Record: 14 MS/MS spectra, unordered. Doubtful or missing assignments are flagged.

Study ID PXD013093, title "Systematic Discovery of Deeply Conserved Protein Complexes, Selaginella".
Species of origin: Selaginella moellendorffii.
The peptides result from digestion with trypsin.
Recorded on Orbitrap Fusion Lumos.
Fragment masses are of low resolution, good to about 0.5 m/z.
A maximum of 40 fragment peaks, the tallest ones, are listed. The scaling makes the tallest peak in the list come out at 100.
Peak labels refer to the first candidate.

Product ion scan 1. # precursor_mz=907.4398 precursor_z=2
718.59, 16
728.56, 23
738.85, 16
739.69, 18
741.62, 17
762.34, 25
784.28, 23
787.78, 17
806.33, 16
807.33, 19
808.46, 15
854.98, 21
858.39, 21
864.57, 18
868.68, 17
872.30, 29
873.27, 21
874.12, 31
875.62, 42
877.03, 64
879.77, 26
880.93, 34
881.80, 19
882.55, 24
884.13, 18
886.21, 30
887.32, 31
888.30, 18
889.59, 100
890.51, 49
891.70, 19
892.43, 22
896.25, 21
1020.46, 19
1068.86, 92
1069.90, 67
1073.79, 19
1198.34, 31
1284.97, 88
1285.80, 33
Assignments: no ion series assigned
Best match: unassigned
Measured neutral mass: 1812.865 Da

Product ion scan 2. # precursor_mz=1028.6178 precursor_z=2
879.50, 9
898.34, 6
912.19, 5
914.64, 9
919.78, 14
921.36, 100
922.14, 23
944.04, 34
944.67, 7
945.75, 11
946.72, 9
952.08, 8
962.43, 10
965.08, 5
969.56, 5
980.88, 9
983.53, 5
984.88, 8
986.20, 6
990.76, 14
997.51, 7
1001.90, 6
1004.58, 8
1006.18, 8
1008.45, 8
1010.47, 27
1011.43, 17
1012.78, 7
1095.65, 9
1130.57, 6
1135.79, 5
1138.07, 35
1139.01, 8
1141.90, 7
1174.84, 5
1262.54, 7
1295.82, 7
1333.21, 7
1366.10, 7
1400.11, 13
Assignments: no ion series assigned
Best match: unidentified
Measured neutral mass: 2055.221 Da

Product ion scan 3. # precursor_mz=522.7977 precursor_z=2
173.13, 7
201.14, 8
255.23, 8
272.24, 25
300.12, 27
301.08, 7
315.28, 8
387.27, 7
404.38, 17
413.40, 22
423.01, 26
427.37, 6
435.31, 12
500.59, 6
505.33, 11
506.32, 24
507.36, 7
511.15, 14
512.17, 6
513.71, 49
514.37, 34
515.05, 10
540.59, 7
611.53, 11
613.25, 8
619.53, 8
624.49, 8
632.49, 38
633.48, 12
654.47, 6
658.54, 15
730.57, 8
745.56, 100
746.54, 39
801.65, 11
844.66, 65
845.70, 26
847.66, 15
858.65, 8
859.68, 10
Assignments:
  404.38 y4
  632.49 y6 +LD
  745.56 y7 +L
  858.65 y8 +L
  413.40 b3 +WLL
  387.27 y4-NH3
  272.24 a2
  513.71 prec-H2O²⁺
  633.48 y6 isotope
  746.54 y7 isotope
Best match: WLLLDSAAR [0.45]
Measured neutral mass: 1043.581 Da

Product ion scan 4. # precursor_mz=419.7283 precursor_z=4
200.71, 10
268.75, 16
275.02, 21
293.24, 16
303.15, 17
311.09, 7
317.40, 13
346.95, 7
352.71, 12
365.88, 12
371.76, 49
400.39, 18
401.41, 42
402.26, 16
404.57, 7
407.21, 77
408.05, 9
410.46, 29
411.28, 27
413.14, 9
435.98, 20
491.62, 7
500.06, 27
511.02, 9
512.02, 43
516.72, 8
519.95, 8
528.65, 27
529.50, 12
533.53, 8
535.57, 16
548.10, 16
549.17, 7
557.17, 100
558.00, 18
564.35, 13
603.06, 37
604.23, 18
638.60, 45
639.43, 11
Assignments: no ion series assigned
Best match: unknown
Measured neutral mass: 1674.884 Da

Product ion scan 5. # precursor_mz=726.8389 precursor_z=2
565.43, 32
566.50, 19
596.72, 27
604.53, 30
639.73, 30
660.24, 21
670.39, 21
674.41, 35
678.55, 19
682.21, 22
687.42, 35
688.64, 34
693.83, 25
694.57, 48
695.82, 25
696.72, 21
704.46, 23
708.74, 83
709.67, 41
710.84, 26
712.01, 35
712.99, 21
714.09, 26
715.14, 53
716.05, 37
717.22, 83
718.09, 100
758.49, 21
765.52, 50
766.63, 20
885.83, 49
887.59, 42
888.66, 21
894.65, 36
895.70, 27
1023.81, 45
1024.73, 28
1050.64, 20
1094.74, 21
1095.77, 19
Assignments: no ion series assigned
Best match: no reliable match
Measured neutral mass: 1451.663 Da

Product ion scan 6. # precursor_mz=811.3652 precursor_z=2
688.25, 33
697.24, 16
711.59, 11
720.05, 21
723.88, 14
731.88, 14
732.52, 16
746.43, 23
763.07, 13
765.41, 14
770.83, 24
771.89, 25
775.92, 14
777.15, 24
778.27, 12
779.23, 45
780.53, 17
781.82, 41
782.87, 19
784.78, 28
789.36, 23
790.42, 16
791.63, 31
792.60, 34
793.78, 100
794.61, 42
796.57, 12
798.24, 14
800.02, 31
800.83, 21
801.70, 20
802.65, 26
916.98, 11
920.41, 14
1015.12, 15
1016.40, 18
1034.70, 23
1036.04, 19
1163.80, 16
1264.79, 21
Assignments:
  920.41 y8
  1034.70 y9 +N
  1163.80 y10 +E
  1264.79 y11 +T
  697.24 y12²⁺ +Q
  732.52 y13²⁺ +A
  802.65 prec-H2O²⁺
Best match: ASAQTENTDDDDVLK [0.85]
Modifications: none
Calculated mass: 1620.7115 Da
Cleavages seen: 6 of 14
Measured neutral mass: 1620.716 Da

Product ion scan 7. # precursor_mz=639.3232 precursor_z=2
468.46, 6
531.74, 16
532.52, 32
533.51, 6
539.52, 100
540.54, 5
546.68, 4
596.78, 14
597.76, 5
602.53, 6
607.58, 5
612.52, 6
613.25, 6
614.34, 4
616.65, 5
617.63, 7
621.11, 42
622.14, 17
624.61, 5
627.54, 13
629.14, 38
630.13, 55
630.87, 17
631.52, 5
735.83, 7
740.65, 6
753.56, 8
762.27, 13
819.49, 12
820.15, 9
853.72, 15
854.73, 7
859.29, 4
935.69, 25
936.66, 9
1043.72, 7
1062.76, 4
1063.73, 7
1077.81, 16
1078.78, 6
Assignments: no ion series assigned
Best match: no confident match
Measured neutral mass: 1276.632 Da

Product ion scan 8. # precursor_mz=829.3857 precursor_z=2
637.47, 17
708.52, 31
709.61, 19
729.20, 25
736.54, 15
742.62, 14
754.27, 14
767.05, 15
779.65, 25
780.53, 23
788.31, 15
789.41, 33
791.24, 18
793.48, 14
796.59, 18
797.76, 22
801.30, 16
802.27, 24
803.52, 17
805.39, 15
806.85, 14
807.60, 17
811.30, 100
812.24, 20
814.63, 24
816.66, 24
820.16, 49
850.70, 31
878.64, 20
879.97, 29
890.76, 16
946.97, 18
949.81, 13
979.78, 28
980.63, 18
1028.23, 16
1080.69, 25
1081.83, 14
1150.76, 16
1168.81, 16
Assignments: no ion series assigned
Best match: unknown
Measured neutral mass: 1656.757 Da

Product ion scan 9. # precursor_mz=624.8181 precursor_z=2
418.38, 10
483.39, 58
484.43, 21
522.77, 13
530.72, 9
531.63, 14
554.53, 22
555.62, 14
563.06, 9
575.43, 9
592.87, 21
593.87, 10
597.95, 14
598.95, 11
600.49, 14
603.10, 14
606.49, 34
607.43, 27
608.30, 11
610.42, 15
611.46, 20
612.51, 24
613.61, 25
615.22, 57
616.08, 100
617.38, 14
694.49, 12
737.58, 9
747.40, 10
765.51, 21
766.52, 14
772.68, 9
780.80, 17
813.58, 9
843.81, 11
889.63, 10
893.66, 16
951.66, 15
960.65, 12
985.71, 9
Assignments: no ion series assigned
Best match: not identified
Measured neutral mass: 1247.622 Da

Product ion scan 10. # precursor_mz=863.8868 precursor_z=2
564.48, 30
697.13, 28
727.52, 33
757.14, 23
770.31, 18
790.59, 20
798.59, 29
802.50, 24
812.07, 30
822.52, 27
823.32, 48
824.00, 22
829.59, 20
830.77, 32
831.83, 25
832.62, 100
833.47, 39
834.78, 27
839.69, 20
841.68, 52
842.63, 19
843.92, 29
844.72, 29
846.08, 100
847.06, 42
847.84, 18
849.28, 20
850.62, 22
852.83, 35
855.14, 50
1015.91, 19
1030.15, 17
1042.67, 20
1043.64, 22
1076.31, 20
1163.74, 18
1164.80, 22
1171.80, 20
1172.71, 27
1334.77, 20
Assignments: no ion series assigned
Best match: not identified
Measured neutral mass: 1725.759 Da

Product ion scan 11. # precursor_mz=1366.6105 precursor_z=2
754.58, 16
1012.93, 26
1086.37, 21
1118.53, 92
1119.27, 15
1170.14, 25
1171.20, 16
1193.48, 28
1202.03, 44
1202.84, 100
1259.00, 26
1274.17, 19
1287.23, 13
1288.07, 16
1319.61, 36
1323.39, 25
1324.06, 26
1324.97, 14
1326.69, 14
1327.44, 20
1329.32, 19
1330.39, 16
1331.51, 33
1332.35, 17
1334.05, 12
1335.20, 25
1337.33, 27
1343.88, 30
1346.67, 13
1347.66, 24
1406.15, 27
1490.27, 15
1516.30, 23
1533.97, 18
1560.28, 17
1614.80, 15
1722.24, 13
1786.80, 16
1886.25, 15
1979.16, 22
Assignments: no ion series assigned
Best match: unassigned
Measured neutral mass: 2731.206 Da

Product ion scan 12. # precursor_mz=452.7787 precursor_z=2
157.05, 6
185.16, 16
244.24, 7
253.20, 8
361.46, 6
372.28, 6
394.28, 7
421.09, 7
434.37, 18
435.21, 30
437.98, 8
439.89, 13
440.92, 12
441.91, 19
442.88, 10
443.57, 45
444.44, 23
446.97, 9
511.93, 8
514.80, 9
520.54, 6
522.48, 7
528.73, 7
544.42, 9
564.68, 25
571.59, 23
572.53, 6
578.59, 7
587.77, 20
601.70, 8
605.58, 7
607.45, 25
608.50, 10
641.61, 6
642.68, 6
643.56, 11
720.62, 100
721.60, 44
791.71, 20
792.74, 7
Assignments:
  244.24 y2 +PK
  607.45 y5 +SYL
  720.62 y6 +L
  791.71 y7 +A
  185.16 b2 +IA
  643.56 b6-H2O
  157.05 a2
  443.57 prec-H2O²⁺
  608.50 y5 isotope
  721.60 y6 isotope
  792.74 y7 isotope
Best match: IALSYLPK [0.85]
Modifications: none
Calculated mass: 903.5430 Da
Cleavages seen: 4 of 7
Measured neutral mass: 903.543 Da

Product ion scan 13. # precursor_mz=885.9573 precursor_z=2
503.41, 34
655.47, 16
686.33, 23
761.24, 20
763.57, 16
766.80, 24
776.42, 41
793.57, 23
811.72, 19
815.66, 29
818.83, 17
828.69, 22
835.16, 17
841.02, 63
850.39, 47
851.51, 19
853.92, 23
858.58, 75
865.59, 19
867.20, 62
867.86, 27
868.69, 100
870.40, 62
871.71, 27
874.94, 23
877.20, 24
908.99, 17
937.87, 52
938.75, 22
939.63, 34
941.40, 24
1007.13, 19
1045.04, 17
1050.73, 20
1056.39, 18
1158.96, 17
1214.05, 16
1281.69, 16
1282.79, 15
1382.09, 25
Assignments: no ion series assigned
Best match: not identified
Measured neutral mass: 1769.900 Da

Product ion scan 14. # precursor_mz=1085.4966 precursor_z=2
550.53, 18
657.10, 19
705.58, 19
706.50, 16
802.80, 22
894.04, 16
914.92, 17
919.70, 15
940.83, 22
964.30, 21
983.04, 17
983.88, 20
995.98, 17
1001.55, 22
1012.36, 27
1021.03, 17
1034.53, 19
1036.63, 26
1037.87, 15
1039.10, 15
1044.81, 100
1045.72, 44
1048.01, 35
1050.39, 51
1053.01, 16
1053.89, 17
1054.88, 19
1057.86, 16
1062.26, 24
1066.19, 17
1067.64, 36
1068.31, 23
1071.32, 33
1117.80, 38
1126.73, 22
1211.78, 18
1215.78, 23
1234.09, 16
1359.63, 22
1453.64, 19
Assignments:
  705.58 y9
  1044.81 y12 +PEI
  1215.78 y14 +GN
  1126.73 b12
  1045.72 y12 isotope
Best match: LGFGSGSSDFGNPEIGSGGSGGAR [0.35]
Measured neutral mass: 2168.979 Da